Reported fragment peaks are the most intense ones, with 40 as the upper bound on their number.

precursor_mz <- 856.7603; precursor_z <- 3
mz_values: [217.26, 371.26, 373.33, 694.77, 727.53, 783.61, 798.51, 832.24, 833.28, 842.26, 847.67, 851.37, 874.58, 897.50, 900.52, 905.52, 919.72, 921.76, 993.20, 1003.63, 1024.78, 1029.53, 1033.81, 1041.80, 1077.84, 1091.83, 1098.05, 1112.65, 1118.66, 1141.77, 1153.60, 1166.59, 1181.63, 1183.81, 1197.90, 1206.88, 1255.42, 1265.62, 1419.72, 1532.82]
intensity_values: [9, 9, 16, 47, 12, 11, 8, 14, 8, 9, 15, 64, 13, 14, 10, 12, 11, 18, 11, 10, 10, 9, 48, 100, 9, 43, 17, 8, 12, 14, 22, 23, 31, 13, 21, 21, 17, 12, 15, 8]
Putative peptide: RTELFEEFEIRDEFPNEVLR
Certainty: 90%
Modified residues: none
Formula: C115H174N30O37
Monoisotopic mass: 2567.2656 Da
Precursor mass error: -2.5 ppm
Intensity explained: 35%
Assignments: 694.77 [y11²⁺]; 727.53 [y6]; 783.61 [b12²⁺]; 874.58 [y7]; 905.52 [b7]; 921.76 [b14²⁺]; 1003.63 [y8]; 1091.83 [y17²⁺ or b17²⁺]; 1118.66 [y9]; 1153.60 [a9]; 1181.63 [b9]; 1197.90 [b19²⁺ or y19-H2O²⁺]; 1206.88 [y19²⁺]

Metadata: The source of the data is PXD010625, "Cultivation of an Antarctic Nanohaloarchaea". Experimental condition: run type: fraction series; organism: Candidatus Nanohaloarchaeum antarcticus with Halorubrum lacusprofundi (enrichment co-culture); material: cells (whole cell protein extract); extract: SDS-PAGE gel slice, in-gel trypsin digest; fraction: gel slice 52-95 kDa. Digestion of the proteins employed trypsin. Instrument for these spectra: Orbitrap Fusion Lumos. Fragment m/z values are accurate only to about 0.5.